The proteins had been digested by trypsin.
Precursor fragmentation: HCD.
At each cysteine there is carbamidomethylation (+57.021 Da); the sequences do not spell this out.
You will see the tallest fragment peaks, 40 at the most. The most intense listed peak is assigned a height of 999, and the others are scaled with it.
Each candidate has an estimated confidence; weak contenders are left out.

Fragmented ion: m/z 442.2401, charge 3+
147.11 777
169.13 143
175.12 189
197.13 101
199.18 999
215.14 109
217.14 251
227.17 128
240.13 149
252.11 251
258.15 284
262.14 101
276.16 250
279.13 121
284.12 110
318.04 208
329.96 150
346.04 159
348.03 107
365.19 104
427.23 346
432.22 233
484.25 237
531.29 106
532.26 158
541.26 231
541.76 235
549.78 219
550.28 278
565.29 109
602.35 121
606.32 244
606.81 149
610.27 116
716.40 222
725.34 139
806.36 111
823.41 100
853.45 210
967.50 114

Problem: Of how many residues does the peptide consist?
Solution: A total of 11 residues.

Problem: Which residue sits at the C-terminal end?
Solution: It is lysine (K).

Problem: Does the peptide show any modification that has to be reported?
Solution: Nope.

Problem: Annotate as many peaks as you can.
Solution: 199.18 [a2]; 147.11 [y1]; 427.23 [y7++]; 258.15 [y2-H2O]; 550.28 [y9++ 13C]; 252.11 [internal-NH]; 276.16 [y2]; 606.32 [y10++]; 484.25 [y8++]; 541.26 [y9-NH3++]; 716.40 [y6]; 549.78 [y9++]; 853.45 [y7]; 227.17 [b2]; 602.35 [y5]; 967.50 [y8]; 365.19 [internal-HNI]

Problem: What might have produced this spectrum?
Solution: IIMNHNINVEK 99%

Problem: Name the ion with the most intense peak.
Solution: mz=199.18; ion=a2; description=the first 2 residues (II), charge 1+, minus CO